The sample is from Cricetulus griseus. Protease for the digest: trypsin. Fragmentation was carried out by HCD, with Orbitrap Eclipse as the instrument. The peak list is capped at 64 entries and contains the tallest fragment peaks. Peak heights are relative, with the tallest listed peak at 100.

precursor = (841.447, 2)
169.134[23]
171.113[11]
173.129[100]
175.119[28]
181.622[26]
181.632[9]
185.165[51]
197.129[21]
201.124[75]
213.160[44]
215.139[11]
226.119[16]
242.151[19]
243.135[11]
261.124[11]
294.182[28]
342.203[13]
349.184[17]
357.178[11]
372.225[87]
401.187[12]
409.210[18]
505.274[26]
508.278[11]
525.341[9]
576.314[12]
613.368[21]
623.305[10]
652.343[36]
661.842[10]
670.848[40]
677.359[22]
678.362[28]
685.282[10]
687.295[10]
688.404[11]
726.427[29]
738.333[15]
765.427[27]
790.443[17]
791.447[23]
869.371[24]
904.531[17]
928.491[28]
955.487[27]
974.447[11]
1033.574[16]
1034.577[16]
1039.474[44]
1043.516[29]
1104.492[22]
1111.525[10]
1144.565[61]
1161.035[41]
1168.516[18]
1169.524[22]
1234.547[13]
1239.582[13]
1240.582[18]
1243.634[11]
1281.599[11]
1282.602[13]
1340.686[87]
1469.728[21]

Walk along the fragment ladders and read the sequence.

The precursor at m/z 841.447, charge 2+, has a neutral mass of 1680.879 Da.

Beginning at water plus a proton (19.018), read the y ions from the C-terminus:
y1 175.119: +156.101 = R
y3 349.184: +174.065 = a gap consistent with S + S
y? 505.274: +156.090 = possibly R, or G + V
y? 652.343: +147.069 = F
y? 765.427: +113.084 = L/I
y? 928.491: +163.064 = Y
y? 1043.516: +115.025 = D
y? 1144.565: +101.049 = T
y? 1243.634: +99.069 = V
y? 1340.686: +97.052 = P
y? 1469.728: +129.042 = E
Between the last y ion and the whole peptide (MH+): 212.16 = possibly L/I + V

Beginning at a proton (1.007), read the b ions from the N-terminus:
b2 213.160: +212.153 = possibly L/I + V
b3 342.203: +129.043 = E

What the steps support is <gap 212.153>EPVTDYLF<gap 156.090><gap 174.065>R; they leave the rest open. L stands for leucine or isoleucine, which have the same mass.

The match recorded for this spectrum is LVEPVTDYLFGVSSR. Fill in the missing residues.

LV weighs 212.152, for the gap of 212.153.
GV weighs 156.090, for the gap of 156.090.
SS weighs 174.064, for the gap of 174.065.
Its calculated mass is 1680.872 Da, and the precursor gives 1680.879.

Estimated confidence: secure
Fragment annotation: {"175.119": "y1", "185.165": "a2", "213.160": "b2", "342.203": "b3", "349.184": "y3", "505.274": "y5", "652.343": "y6", "661.842": "y12-H2O^2", "670.848": "y12^2", "765.427": "y7", "928.491": "y8", "1043.516": "y9", "1144.565": "y10", "1243.634": "y11", "1340.686": "y12", "1469.728": "y13"}
Likely co-fragmented peptide: TVLSANADHMAQIEGLMDDVDFK, charge 3, m/z 840.73; its peaks: b2 201.124, y2 294.182, y3 409.210, y4 508.278, y5 623.305, y6 738.333, y7 869.371, y9 1039.474, b11 1111.525, y10 1168.516, b12 1239.582, y11 1281.599